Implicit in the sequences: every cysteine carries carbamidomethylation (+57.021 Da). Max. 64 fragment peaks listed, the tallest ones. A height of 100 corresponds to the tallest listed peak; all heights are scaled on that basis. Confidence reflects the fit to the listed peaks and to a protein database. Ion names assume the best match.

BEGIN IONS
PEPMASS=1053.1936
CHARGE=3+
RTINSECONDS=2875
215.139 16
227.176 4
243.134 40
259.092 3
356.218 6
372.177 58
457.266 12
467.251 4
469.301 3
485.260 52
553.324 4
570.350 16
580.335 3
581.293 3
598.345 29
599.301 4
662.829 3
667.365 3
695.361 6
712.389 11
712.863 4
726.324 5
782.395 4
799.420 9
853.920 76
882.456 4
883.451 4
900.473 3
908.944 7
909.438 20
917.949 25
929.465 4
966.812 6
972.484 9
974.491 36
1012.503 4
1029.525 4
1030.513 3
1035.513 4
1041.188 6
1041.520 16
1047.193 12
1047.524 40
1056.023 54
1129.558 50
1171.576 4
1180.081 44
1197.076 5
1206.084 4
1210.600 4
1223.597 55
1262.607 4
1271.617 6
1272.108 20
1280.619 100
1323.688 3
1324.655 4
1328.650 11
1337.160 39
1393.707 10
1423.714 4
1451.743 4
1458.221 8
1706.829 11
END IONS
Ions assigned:
y6 726.324
y10 2+ 581.293
y11 +Y 1324.655
y11 2+ 662.829
y12 +V 1423.714
y15 +PAD 1706.829
y15 2+ 853.920
y16 2+ +Q 917.949
y17 2+ +L 974.491
y18 2+ +Y 1056.023
y19 2+ +F 1129.558
y20 2+ +T 1180.081
y21 2+ +S 1223.597
y22 2+ +N 1280.619
y23 2+ +L 1337.160
y24 2+ +L 1393.707
y24 3+ 929.465
y25 2+ +E 1458.221
y25 3+ 972.484
b2 +LE 243.134
b3 +E 372.177
b4 +L 485.260
b5 +L 598.345
b6 +N 712.389
b7 +S 799.420
b8 +T 900.473
b10 +FY 1210.600
b11 +L 1323.688
b12 +Q 1451.743
y16-H2O 2+ 908.944
y16-NH3 2+ 909.438
y20-NH3 2+ 1171.576
y22-H2O 2+ 1271.617
y22-NH3 2+ 1272.108
y23-NH3 2+ 1328.650
b4-H2O 467.251
b5-H2O 580.335
b6-NH3 695.361
b7-NH3 782.395
b8-H2O 882.456
b9-H2O 1029.525
b9-NH3 1030.513
a2 215.139
a4 457.266
a5 570.350
precursor-H2O 3+ 1047.193
int(LL) 227.176
int(EE) 259.092
int(ELL) 356.218
precursor-H2O 3+ 13C 1047.524
Sequence: LEELLNSTFYLQPADVYGHLKANCFSK
How sure: confident, 99%
Molecular formula: C144H217N35O43S | Precursor mass error: -0.0 ppm

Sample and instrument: The fragmentation method was HCD. These are synthetic peptides, not a digest.